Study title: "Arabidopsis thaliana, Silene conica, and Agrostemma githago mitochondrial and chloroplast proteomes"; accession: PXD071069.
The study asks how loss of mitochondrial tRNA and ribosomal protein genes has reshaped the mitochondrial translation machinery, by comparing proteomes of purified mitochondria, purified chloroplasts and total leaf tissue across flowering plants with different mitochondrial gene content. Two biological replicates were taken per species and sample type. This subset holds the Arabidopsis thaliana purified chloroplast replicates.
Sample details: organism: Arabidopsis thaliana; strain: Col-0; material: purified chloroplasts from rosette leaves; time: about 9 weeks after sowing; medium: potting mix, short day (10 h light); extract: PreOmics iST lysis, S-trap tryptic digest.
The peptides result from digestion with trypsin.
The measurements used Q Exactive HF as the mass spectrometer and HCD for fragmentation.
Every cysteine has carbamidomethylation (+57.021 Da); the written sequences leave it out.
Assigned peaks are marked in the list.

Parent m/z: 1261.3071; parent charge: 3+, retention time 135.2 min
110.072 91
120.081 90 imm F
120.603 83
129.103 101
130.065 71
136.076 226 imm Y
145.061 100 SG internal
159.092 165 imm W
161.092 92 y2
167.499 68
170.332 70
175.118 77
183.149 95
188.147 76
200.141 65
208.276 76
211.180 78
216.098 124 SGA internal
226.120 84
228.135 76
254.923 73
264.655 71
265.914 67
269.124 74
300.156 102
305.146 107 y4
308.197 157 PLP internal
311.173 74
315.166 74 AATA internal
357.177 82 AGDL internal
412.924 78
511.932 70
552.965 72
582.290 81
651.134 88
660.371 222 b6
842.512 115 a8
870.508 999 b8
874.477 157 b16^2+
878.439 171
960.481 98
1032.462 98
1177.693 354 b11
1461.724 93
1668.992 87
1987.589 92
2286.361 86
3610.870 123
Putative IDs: {"KPTVYAPLPPLPAEWSPFTLASDDGGAATAAGDLVSGAA": "60%", "anything else": "40%"}
Observed mass: 3780.899 Da